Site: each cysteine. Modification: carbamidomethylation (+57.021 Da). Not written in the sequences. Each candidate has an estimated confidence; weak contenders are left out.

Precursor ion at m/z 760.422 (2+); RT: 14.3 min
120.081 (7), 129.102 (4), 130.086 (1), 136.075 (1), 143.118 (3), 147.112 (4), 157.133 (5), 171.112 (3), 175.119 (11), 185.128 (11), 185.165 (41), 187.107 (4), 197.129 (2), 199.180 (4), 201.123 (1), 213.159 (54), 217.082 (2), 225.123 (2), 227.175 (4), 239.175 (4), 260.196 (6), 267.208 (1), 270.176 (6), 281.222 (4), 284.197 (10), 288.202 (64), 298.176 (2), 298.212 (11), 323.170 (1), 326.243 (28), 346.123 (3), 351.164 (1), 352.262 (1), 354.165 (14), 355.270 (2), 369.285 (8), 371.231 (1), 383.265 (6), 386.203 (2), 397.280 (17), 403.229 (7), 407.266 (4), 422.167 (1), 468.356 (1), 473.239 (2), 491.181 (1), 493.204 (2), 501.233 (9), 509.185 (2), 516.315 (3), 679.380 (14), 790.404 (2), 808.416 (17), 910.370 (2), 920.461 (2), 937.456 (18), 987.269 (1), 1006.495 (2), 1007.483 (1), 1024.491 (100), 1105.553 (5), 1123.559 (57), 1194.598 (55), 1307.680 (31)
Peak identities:
mz,ion
136.075,immonium Y
143.118,internal AV-CO
157.133,internal LA-CO
171.112,internal AV
175.119,y1+
185.128,internal LA
185.165,a2+
187.107,internal VS
199.180,internal LL-CO
213.159,b2+
217.082,internal SE
227.175,internal LL
284.197,internal LAV
288.202,y2+
298.212,internal LLA
326.243,b3+
346.123,internal SEE
369.285,a4+
386.203,y3-NH3+
397.280,b4+
403.229,y3+
509.185,internal SEEY
516.315,y4+
679.380,y5+
790.404,y6-H2O+
808.416,y6+
937.456,y7+
1024.491,y8+
1105.553,y9-H2O+
1123.559,y9+
1194.598,y10+
1307.680,y11+
Candidate sequences:
* VLLAVSEEYLDLR | 0.99
PTMs: none
Calculated monoisotopic mass: 1518.8294 Da
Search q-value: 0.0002
Measured neutral mass: 1518.829 Da
Order taken from the database: V1-L2

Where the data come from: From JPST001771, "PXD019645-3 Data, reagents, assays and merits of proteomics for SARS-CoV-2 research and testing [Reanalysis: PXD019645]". Sample conditions: material: cells. Protease: trypsin. Source instrument: Orbitrap Fusion Lumos.